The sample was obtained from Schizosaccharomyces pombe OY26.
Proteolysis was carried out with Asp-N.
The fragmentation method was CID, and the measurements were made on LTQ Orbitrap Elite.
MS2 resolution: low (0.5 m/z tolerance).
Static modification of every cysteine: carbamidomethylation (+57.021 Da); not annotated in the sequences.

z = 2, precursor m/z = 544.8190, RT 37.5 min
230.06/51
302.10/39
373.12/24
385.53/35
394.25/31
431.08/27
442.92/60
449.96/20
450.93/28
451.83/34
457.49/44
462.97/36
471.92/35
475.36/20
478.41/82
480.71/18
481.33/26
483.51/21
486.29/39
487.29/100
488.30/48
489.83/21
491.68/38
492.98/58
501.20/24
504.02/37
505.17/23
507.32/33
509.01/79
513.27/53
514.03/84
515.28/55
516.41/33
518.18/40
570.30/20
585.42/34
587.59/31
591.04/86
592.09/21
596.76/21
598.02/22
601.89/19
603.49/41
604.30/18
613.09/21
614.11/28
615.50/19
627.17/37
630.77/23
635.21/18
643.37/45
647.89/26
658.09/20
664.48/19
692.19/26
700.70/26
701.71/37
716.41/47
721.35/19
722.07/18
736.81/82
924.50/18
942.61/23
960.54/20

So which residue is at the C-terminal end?
The residue is lysine (K).

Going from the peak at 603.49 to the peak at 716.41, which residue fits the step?
The separation is 112.92, consistent with leucine or isoleucine (L/I) at residue mass 113.08.

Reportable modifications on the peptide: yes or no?
None to report.

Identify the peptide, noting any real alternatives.
1. DADALKKSLK (0.99)

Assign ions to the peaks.
y4+ at 475.36; y5+ at 603.49; y6+ at 716.41; y7++ at 394.25; y8++ at 451.83; y9++ at 487.29; b3+ at 302.10; b4+ at 373.12; b5+ at 486.29; b9+ at 942.61; b9-H2O+ at 924.50; y5+ M+1 at 604.30

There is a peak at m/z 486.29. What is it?
The ion b5+ gives the peak at m/z 486.29; it corresponds to the first 5 residues (DADAL), charge 1+.

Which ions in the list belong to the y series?
y4, y5, y6, y7, y8 and y9.